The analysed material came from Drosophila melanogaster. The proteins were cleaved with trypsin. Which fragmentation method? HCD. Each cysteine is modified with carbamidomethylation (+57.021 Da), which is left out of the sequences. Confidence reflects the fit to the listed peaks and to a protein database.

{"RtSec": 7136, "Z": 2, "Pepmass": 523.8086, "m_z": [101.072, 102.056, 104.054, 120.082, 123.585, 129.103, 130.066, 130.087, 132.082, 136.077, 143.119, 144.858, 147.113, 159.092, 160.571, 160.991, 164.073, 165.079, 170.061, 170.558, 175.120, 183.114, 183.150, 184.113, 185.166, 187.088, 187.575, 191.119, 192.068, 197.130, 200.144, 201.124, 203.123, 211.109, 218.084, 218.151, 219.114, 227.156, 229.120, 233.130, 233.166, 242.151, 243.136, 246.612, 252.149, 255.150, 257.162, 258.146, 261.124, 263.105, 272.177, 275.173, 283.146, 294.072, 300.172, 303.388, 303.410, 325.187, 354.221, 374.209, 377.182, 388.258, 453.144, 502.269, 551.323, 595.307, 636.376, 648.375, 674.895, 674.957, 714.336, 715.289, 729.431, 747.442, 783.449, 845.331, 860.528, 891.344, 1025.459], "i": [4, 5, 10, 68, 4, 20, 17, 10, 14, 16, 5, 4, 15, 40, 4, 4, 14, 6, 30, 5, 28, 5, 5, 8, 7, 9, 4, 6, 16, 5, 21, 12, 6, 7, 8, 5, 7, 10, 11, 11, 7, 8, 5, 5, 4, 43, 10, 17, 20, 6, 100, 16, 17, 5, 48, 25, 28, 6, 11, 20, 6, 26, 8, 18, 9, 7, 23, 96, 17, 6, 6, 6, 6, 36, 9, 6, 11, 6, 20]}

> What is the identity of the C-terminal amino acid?
K (lysine).

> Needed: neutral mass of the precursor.
A neutral mass of 1045.603 Da follows from (m/z − 1.00728) × 2.

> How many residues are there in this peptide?
8 residues long.

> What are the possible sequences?
WLVPYLQK [very strong, 99%]

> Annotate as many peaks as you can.
immonium Q (101.07); y1-H2O+ (129.10); y1-NH3+ (130.09); immonium Y (136.08); y1+ (147.11); immonium W (159.09); y2-H2O+ (257.16); y2-NH3+ (258.15); a2+ (272.18); y2+ (275.17); b2+ (300.17); internal-PYL (374.21); y3+ (388.26); internal-PYLQ (502.27); y4+ (551.32); y5+ (648.38); y6+ (747.44); y7+ (860.53)

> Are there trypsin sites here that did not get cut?
None.

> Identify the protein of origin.
GH16740p (GstT4, Q8MRM0), residues 121 to 128; it is shared, with other genes numbering 1.